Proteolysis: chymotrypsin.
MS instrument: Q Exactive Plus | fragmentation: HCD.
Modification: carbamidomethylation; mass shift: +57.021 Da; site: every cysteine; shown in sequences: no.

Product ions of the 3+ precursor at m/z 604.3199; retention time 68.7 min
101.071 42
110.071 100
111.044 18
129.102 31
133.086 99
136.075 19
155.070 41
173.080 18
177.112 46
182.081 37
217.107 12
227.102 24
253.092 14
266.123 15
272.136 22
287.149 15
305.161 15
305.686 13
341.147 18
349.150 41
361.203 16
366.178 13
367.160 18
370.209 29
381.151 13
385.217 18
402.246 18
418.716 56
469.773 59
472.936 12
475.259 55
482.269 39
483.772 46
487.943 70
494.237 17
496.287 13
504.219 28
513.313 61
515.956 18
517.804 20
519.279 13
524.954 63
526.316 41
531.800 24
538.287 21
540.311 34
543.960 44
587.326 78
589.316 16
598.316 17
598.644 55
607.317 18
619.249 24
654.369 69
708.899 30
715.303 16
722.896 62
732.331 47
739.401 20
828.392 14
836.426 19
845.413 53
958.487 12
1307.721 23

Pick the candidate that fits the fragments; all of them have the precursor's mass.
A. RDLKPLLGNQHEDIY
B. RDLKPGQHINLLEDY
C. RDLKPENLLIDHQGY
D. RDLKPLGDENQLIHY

The answer is RDLKPENLLIDHQGY, option C.

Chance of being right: 99%
Identified fragments:
immonium Q: 101.07
immonium H: 110.07
immonium Y: 136.08
y1: 182.08
int PE: 227.10
int DH: 253.09
int HQ: 266.12
b2: 272.14
b5(2+): 305.69
int PEN: 341.15
y3-H2O: 349.15
b6-H2O(2+): 361.20
int IDH: 366.18
y3: 367.16
b6(2+): 370.21
int DHQ: 381.15
b3: 385.22
b7-NH3(2+): 418.72
b8-NH3(2+): 475.26
b8(2+): 483.77
int IDHQ: 494.24
b4-NH3: 496.29
y4: 504.22
b4: 513.31
b9-NH3(2+): 531.80
b9(2+): 540.31
prec-H2O(3+): 598.32
prec-NH3(3+): 598.64
y5: 619.25
b11(2+): 654.37
y6-NH3: 715.30
b12(2+): 722.90
y6: 732.33
b6: 739.40
y7-NH3: 828.39
b7-NH3: 836.43
y7: 845.41
y8: 958.49
b11: 1307.72